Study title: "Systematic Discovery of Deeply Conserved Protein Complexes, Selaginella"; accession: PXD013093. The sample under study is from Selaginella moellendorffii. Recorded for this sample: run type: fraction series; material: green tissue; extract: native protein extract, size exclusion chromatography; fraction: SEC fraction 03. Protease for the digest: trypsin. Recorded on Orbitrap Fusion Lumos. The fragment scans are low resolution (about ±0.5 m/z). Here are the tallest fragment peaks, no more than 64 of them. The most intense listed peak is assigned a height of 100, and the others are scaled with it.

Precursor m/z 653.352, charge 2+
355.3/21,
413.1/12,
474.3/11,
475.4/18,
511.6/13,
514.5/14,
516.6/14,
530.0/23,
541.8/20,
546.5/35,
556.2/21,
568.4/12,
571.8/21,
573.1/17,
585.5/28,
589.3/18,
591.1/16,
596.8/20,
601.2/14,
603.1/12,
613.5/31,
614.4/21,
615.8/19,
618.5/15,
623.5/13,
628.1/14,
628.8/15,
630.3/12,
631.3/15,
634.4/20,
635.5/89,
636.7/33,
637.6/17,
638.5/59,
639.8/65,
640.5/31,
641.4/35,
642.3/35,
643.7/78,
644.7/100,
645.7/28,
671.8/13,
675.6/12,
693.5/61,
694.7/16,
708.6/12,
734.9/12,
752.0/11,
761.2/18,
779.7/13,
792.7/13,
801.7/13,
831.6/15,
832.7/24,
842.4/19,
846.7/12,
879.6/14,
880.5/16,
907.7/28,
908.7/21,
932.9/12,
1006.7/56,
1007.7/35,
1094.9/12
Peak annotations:
  475.4 y4
  546.5 y5
  693.5 y6
  792.7 y7
  907.7 y8
  1006.7 y9
  514.5 b4
  613.5 b5
  831.6 b7
  644.7 precursor-H2O(2+)
  1007.7 y9 M+1
Shortlist:
#1 WLVDVFAQTAR	98%
Mods: none | Calculated monoisotopic mass: 1304.6877 Da | Bond coverage: 6 of 10 | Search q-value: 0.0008 | Observed mass: 1304.689 Da